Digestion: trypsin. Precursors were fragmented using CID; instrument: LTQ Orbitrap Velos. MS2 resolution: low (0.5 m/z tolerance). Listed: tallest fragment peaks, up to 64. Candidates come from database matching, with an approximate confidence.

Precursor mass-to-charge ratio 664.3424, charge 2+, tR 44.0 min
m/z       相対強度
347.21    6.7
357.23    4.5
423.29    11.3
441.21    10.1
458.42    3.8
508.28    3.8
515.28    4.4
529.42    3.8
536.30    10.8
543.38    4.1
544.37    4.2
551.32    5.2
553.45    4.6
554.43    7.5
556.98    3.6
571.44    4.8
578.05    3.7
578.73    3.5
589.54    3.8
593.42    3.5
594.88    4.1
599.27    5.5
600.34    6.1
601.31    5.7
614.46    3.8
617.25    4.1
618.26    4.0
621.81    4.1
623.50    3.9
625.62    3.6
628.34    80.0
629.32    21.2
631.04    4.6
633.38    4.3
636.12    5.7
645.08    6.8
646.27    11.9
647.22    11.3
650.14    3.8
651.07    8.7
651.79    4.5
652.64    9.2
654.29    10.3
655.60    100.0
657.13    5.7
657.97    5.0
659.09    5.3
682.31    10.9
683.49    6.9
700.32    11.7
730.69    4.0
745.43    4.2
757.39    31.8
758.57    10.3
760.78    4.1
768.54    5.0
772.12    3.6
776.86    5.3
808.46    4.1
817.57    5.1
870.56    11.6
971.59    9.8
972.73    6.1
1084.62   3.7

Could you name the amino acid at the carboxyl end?
R (arginine).

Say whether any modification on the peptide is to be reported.
Nope.

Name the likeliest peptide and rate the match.
QDITLEPSPTAR [99%]

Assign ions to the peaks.
  347.21 y3
  628.34 y6
  757.39 y7
  870.56 y8
  971.59 y9
  1084.62 y10
  600.34 y11^2+
  357.23 b3
  571.44 b5
  700.32 b6
  441.21 b4-17
  682.31 b6-18
  655.60 precursor-18^2+
  629.32 y6 M+1
  758.57 y7 M+1
  972.73 y9 M+1

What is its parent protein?
Methyl-CpG-binding domain protein 6 (MBD6, Q96DN6), residues 968 to 979.

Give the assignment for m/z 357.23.
The signal at m/z 357.23 is annotated b3: the first 3 residues (QDI), charge 1+.

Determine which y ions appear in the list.
y3, y6, y7, y8, y9, y10 and y11.

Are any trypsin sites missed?
Missed cleavages: none.